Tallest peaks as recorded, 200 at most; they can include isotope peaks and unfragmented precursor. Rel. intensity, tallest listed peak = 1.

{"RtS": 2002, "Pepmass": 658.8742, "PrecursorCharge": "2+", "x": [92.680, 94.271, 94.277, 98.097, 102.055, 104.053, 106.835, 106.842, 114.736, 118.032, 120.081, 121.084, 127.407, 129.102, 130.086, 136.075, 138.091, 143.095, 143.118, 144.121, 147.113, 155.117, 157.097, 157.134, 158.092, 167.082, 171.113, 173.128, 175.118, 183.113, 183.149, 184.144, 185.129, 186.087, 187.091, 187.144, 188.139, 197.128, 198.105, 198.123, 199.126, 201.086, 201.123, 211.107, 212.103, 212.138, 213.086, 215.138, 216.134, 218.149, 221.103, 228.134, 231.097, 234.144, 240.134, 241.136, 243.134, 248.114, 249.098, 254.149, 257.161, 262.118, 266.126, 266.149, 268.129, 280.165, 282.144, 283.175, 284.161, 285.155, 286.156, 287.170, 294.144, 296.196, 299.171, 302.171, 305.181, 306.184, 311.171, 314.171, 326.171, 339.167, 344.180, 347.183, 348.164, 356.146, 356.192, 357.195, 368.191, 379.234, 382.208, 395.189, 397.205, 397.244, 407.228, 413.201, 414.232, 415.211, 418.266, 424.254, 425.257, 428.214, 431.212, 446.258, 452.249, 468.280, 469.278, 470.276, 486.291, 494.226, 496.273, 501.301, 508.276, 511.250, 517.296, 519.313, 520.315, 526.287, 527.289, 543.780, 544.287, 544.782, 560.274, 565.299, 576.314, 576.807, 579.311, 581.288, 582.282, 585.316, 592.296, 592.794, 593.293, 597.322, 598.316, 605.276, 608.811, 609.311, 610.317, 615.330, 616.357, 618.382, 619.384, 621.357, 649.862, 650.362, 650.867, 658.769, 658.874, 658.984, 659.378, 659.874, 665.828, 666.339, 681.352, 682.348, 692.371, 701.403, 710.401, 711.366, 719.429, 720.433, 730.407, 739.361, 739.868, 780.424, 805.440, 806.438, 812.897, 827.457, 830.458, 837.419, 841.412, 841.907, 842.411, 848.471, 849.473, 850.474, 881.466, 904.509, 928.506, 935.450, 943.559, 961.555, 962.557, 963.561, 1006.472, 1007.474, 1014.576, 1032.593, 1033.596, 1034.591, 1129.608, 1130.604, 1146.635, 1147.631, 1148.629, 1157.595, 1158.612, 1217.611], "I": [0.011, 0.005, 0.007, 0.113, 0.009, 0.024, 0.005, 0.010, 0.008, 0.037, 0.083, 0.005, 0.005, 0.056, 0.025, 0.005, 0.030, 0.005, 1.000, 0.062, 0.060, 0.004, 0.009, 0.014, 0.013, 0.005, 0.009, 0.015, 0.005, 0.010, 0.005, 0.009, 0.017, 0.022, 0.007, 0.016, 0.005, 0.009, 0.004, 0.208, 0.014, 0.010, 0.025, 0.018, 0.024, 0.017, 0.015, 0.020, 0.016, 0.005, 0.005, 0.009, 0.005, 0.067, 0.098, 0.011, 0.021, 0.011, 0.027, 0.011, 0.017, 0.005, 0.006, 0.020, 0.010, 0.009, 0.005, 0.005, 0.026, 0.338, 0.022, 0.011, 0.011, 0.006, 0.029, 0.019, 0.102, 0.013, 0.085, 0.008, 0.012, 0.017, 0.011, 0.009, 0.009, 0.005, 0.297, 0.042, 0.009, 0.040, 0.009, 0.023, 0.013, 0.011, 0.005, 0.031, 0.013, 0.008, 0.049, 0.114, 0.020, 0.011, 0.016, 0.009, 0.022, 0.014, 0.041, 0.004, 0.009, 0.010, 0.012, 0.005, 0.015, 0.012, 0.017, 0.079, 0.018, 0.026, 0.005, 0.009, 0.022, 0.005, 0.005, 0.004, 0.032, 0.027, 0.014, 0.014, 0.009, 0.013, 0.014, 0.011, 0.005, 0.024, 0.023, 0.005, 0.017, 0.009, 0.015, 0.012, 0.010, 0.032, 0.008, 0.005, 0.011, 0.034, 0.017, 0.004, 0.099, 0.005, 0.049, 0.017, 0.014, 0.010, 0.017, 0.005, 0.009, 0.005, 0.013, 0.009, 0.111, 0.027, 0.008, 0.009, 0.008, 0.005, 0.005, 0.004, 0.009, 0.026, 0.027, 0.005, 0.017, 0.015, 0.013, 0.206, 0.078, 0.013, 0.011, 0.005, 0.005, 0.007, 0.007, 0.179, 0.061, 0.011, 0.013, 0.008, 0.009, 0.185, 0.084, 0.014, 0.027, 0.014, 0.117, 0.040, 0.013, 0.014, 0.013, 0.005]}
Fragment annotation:
147.113: y1
234.144: y2
305.181: y3
418.266: y4
519.313: y5
618.382: y6
719.429: y7
848.471: y8
961.555: y9
1032.593: y10
1146.635: y11
171.113: b1
285.155: b2
356.192: b3
469.278: b4
598.316: b5
129.102: y1-H2O
130.086: y1-NH3
216.134: y2-H2O
287.170: y3-H2O
501.301: y5-H2O
830.458: y8-H2O
1014.576: y10-H2O
1129.608: y11-NH3
268.129: b2-NH3
339.167: b3-NH3
452.249: b4-NH3
581.288: b5-NH3
681.352: b6-H2O
780.424: b7-H2O
881.466: b8-H2O
143.118: a1
257.161: a2
649.862: parent-H2O²⁺
650.362: parent-NH3²⁺
658.874: parent²⁺
157.134: internal AL-CO
158.092: internal NA-CO
173.128: internal TV-CO
183.113: internal TV-H2O
185.129: internal AL
186.087: internal NA
187.144: internal TI-CO
197.128: internal TI-H2O
201.123: internal TV
213.086: internal ET-H2O
215.138: internal TI
231.097: internal ET
243.134: internal LE
284.161: internal TVT-H2O
299.171: internal NAL
302.171: internal TVT
314.171: internal ALE
326.171: internal LET-H2O
344.180: internal LET
428.214: internal NALE
431.212: internal ETVT
102.055: immonium E
144.121: a1+i
187.091: internal NA+i
286.156: b2+i
306.184: y3+i
357.195: b3+i
520.315: y5+i
619.384: y6+i
650.867: parent-NH3²⁺+i
659.378: parent²⁺+i
659.874: parent²⁺+2i
720.433: y7+i
849.473: y8+i
850.474: y8+2i
962.557: y9+i
963.561: y9+2i
1033.596: y10+i
1034.591: y10+2i
1130.604: y11-NH3+i
1147.631: y11+i
1148.629: y11+2i
ID: (+57.02)-INALETVTIASK
Match probability: 0.80
Other candidates: none in contention
Observed mass: 1315.734 Da

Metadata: The sample: method: data-dependent acquisition. Protein cleavage by trypsin. The spectra were recorded with HCD fragmentation.